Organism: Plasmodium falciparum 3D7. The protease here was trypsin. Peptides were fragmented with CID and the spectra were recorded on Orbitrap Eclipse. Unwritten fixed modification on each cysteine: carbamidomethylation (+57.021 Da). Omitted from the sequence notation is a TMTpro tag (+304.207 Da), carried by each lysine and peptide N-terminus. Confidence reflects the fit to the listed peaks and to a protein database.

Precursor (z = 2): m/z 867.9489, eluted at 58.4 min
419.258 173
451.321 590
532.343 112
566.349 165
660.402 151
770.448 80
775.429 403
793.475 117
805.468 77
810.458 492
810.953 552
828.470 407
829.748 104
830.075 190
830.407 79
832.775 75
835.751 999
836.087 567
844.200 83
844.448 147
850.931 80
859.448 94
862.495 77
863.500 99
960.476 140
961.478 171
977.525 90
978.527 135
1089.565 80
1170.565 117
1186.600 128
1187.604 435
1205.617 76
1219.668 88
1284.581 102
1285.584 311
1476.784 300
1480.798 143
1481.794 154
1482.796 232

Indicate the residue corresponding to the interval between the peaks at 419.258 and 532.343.
They sit 113.085 apart, and that matches leucine or isoleucine (L/I) (residue mass 113.084).

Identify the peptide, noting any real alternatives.
NIQDS(+79.97)NIDK - 0.99

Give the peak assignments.
451.321: y1, 775.429: b4, 419.258: b1, 566.349: y2, 660.402: b3, 844.448: b5-H3PO4, 960.476: y5, 1186.600: b8-H3PO4, 793.475: y4, 532.343: b2, 1284.581: b8, 977.525: y6-H3PO4, 862.495: y5-H3PO4

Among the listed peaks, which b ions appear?
b1, b2, b3, b4 and b8.

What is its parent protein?
Chloroquine resistance marker protein (PF3D7_1343800, C0H5G6), residues 3582 to 3590.